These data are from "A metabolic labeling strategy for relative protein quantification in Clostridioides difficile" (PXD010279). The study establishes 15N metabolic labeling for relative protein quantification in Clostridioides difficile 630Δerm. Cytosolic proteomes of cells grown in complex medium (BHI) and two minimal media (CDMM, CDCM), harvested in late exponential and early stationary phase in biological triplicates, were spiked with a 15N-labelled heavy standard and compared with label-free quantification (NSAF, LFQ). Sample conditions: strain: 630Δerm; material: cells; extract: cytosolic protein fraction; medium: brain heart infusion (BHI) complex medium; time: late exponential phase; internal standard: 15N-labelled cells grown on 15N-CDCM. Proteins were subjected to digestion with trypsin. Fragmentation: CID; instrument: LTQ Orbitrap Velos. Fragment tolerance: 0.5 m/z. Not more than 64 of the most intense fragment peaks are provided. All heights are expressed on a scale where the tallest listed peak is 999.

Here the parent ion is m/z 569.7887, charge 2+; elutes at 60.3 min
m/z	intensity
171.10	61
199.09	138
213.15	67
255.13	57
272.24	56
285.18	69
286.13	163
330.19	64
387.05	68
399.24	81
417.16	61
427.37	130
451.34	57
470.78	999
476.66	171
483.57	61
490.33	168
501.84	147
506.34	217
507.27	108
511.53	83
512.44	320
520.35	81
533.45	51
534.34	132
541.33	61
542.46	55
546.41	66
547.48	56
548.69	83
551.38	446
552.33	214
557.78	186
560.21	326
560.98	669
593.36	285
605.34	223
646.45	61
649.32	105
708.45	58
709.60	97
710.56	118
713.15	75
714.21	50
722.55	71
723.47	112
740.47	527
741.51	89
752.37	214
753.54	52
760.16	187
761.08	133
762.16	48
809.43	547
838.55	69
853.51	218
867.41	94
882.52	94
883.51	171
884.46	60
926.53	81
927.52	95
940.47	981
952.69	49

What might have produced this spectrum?
VVMGFDPAFR (prob. 99%)

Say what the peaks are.
mz,ion
171.10,a2
199.09,b2
330.19,b3
470.78,y8(2+)
490.33,y4
506.34,a5
520.35,y9(2+)
534.34,b5
560.98,p-18(2+)
605.34,y5
649.32,b6
752.37,y6
753.54,y6 iso1
809.43,y7
940.47,y8

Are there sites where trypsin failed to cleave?
No, none.